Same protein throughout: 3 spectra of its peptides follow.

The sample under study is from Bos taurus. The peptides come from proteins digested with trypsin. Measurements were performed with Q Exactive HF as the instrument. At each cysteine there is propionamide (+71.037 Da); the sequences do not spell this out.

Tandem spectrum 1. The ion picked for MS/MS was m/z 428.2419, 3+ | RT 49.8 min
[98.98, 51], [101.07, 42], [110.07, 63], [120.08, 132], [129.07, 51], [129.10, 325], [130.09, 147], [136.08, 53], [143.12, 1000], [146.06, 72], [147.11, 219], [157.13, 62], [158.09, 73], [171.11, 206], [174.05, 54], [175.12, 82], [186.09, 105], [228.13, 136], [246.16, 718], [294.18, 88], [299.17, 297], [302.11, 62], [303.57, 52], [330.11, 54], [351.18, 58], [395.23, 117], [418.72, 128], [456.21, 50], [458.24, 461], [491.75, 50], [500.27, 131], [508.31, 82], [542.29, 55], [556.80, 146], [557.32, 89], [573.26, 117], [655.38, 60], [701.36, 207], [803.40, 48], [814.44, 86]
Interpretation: GIINAIKDPDAR (confidence 0.99)
Fragment annotation: 143.12 is a2, 158.09 is y1-NH3, 171.11 is b2, 175.12 is y1, 186.09 is internal NA, 228.13 is internal IN, 246.16 is y2, 299.17 is internal INA, 351.18 is y6 2+, 456.21 is internal KDPD, 458.24 is y4, 491.75 is y9-NH3 2+, 500.27 is y9 2+, 556.80 is y10 2+, 573.26 is y5, 701.36 is y6, 814.44 is y7

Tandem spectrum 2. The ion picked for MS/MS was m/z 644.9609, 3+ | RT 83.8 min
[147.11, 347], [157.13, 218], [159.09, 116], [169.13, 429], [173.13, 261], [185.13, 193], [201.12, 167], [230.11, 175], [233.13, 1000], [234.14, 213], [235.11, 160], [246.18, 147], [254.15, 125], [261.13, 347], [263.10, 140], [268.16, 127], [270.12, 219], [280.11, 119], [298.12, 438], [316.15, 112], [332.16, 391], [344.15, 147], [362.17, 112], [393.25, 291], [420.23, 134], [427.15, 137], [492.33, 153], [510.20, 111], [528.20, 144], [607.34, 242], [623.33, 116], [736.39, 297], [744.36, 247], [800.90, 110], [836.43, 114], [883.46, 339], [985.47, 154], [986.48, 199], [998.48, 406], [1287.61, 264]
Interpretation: EWETQNFDFEDVFVK (confidence 0.99)
Fragment annotation: 147.11 is y1, 159.09 is imm W, 246.18 is y2, 298.12 is b2-H2O, 362.17 is internal DVF, 393.25 is y3, 607.34 is y5, 736.39 is y6, 883.46 is y7, 998.48 is y8

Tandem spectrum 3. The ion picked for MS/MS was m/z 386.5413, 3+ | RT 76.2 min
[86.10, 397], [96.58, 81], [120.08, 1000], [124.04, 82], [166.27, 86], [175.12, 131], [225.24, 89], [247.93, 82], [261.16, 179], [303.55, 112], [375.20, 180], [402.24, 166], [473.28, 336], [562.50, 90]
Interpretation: FLNYFANIR (confidence 0.99)
Fragment annotation: 86.10 is imm L/I, 120.08 is imm F, 175.12 is y1, 261.16 is b2, 375.20 is b3, 402.24 is y3, 473.28 is y4

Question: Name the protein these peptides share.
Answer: NADH dehydrogenase [ubiquinone] 1 alpha subcomplex subunit 9, mitochondrial (NDUFA9, P34943).

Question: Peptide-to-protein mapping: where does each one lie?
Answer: EWETQNFDFEDVFVK (133-147), FLNYFANIR (213-221), GIINAIKDPDAR (248-259).

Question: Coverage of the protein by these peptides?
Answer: Out of 380 residues, 36; that is 9%.